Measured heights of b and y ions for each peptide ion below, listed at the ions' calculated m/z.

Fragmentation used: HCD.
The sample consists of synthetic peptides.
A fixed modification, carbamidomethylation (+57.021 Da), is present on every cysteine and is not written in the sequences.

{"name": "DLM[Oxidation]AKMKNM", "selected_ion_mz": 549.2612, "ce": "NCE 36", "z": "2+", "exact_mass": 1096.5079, "peakList": [[150.058, 999, "y1"], [229.118, 952, "b2"], [264.101, 388, "y2"], [326.169, 47, "y5(2+)"], [376.154, 611, "b3"], [392.196, 282, "y3"], [417.714, 94, "b7(2+)"], [435.206, 423, "y7(2+)"], [447.191, 188, "b4"], [474.736, 294, "b8(2+)"], [491.748, 212, "y8(2+)"], [523.237, 282, "y4"], [575.286, 71, "b5"], [651.332, 306, "y5"], [706.326, 188, "b6"], [722.369, 494, "y6"], [834.421, 153, "b7"], [869.404, 259, "y7"]]}

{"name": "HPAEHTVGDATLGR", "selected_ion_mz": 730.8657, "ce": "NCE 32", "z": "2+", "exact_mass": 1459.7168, "peakList": [[175.119, 180, "y1"], [232.140, 40, "y2"], [235.119, 909, "b2"], [306.156, 40, "b3"], [345.224, 30, "y3"], [435.199, 120, "b4"], [513.770, 120, "y10(2+)"], [517.309, 460, "y5"], [572.258, 60, "b5"], [578.291, 40, "y11(2+)"], [613.810, 100, "y12(2+)"], [632.336, 40, "y6"], [662.336, 999, "y13(2+)"], [689.358, 330, "y7"], [788.426, 220, "y8"], [889.474, 400, "y9"], [944.422, 60, "b9"], [1026.533, 320, "y10"], [1155.575, 430, "y11"], [1226.612, 559, "y12"], [1323.665, 220, "y13"]]}

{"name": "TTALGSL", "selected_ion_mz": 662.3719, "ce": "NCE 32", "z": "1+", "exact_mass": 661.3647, "peakList": [[132.102, 120, "y1"], [203.103, 140, "b2"], [219.134, 260, "y2"], [274.140, 999, "b3"], [276.155, 200, "y3"], [387.224, 140, "b4"], [389.239, 160, "y4"], [460.277, 140, "y5"]]}

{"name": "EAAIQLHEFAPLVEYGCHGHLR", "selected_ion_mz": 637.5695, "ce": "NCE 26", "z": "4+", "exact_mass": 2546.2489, "peakList": [[175.119, 40, "y1"], [201.087, 50, "b2"], [272.124, 10, "b3"], [310.175, 20, "y5(2+)"], [418.701, 50, "y7(2+)"], [479.907, 759, "y12(3+)"], [482.283, 50, "y4"], [500.233, 150, "y8(2+)"], [503.586, 60, "y13(3+)"], [564.754, 230, "y9(2+)"], [614.288, 490, "y10(2+)"], [619.342, 50, "y5"], [641.309, 160, "y16(3+)"], [670.830, 200, "y11(2+)"], [679.004, 140, "y17(3+)"], [719.356, 999, "y12(2+)"], [721.690, 290, "y18(3+)"], [754.875, 80, "y13(2+)"], [759.385, 170, "y19(3+)"], [779.373, 10, "y6"], [783.064, 320, "y20(3+)"], [806.743, 50, "y21(3+)"], [828.409, 70, "y14(2+)"], [836.394, 90, "y7"], [892.930, 100, "y15(2+)"], [961.460, 90, "y16(2+)"], [999.458, 70, "y8"], [1110.558, 40, "b10"], [1128.500, 70, "y9"], [1227.569, 10, "y10"]]}

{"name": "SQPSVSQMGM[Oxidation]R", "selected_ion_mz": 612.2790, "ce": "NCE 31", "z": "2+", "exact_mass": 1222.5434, "peakList": [[175.119, 20, "y1"], [216.098, 360, "b2"], [379.176, 50, "y3"], [499.251, 20, "b5"], [504.734, 999, "y9(2+)"], [510.216, 60, "y4"], [638.275, 50, "y5"], [725.307, 240, "y6"], [824.375, 120, "y7"], [911.407, 140, "y8"], [1008.460, 719, "y9"]]}